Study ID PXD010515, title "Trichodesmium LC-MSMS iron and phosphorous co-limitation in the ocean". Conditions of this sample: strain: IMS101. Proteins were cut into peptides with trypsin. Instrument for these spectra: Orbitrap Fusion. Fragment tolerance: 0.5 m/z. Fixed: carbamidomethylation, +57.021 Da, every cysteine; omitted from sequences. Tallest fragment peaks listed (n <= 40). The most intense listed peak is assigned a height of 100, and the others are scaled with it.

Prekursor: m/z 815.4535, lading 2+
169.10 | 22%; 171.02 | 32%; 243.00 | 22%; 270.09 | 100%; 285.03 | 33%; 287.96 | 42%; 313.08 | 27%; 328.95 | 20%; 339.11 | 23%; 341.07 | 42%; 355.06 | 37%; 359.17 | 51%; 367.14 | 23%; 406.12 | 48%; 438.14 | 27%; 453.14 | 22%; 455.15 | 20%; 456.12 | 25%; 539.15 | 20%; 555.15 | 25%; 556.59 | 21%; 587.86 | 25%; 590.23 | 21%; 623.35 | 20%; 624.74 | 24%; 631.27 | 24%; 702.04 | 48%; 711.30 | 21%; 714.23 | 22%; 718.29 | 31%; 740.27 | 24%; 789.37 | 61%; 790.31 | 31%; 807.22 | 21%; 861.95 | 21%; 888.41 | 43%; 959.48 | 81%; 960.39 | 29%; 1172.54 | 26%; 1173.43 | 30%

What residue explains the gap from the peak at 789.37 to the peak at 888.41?
The residue matching the gap of 99.04 is valine (V), residue mass 99.07.

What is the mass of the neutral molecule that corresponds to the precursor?
With 1.00728 as the proton mass, (m/z − 1.00728) × 2 = 1628.892 Da.

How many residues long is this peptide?
Peptide length = 17 residues.

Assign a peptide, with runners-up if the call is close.
STVAVNVAVALAQMGAK
Confidence in the match: high, 99%
Other candidates: -

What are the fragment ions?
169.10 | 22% [?]; 171.02 | 32% [b2-H2O]; 243.00 | 22% [?]; 270.09 | 100% [b3-H2O]; 285.03 | 33% [?]; 287.96 | 42% [b3]; 313.08 | 27% [?]; 328.95 | 20% [?]; 339.11 | 23% [?]; 341.07 | 42% [b4-H2O]; 355.06 | 37% [?]; 359.17 | 51% [b4]; 367.14 | 23% [?]; 406.12 | 48% [y4]; 438.14 | 27% [?]; 453.14 | 22% [?]; 455.15 | 20% [?]; 456.12 | 25% [?]; 539.15 | 20% [?]; 555.15 | 25% [b6-NH3]; 556.59 | 21% [?]; 587.86 | 25% [?]; 590.23 | 21% [?]; 623.35 | 20% [?]; 624.74 | 24% [?]; 631.27 | 24% [?]; 702.04 | 48% [?]; 711.30 | 21% [?]; 714.23 | 22% [?]; 718.29 | 31% [y7]; 740.27 | 24% [?]; 789.37 | 61% [y8]; 790.31 | 31% [y8 M+1]; 807.22 | 21% [?]; 861.95 | 21% [?]; 888.41 | 43% [y9]; 959.48 | 81% [y10]; 960.39 | 29% [y10 M+1]; 1172.54 | 26% [y12]; 1173.43 | 30% [?]

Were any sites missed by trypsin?
No missed cleavages.

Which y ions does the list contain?
y4, y7, y8, y9, y10 and y12.

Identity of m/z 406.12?
The annotation at m/z 406.12 is y4, which stands for the last 4 residues (MGAK), charge 1+.

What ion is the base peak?
m/z: 270.09 | Ion: b3-H2O | Description: the first 3 residues (STV), charge 1+ after loss of water